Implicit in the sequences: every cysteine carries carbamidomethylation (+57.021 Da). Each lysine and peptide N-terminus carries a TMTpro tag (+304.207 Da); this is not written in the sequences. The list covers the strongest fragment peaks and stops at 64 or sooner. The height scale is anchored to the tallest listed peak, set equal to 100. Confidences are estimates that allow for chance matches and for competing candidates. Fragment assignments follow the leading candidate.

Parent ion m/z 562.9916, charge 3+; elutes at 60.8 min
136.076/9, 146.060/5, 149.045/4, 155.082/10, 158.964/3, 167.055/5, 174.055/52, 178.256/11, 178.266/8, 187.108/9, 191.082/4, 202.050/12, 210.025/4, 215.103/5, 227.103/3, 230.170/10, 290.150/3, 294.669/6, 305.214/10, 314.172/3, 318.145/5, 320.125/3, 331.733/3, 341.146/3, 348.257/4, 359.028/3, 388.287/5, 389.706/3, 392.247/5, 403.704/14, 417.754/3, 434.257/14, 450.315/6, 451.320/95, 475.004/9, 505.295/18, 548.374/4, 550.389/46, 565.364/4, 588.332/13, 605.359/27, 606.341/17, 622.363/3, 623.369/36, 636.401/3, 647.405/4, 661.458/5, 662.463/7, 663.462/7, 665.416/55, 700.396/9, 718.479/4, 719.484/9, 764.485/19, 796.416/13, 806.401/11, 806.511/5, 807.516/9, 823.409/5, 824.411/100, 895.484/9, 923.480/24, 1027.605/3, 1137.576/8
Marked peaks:
187.108 → internal VD-CO
215.103 → internal VD
290.150 → internal W(diox)V-CO
305.214 → cleaved tag
314.172 → internal VVD
318.145 → internal W(diox)V
320.125 → internal TW(diox)
434.257 → b1
451.320 → y1
505.295 → b2
550.389 → y2
588.332 → b3-H2O
606.341 → b3
647.405 → y3-H2O
665.416 → y3
764.485 → y4
796.416 → a4
806.401 → b4-H2O
824.411 → b4
895.484 → a5
923.480 → b5
1137.576 → b7
Peptide call: EATW(diox)VVDVK
Estimated confidence: fairly confident
Also possible: -
Chemical formula: C64[13C]14H125N13[15N]4O23; Theoretical neutral mass: 1685.9485 Da; Mass error: +2.6 ppm; Share of listed intensity explained: 58%; Bond coverage: 8 of 8; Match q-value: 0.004

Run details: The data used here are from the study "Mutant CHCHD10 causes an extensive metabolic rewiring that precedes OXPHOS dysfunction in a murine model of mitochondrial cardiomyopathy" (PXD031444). The sample material stems from Mus musculus. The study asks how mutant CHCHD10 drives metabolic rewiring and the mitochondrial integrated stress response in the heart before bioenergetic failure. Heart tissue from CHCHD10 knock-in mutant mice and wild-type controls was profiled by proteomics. Sample details: material: heart. Protein cleavage by trypsin. For these measurements the instrument was Orbitrap Fusion Lumos and fragmentation was done by HCD.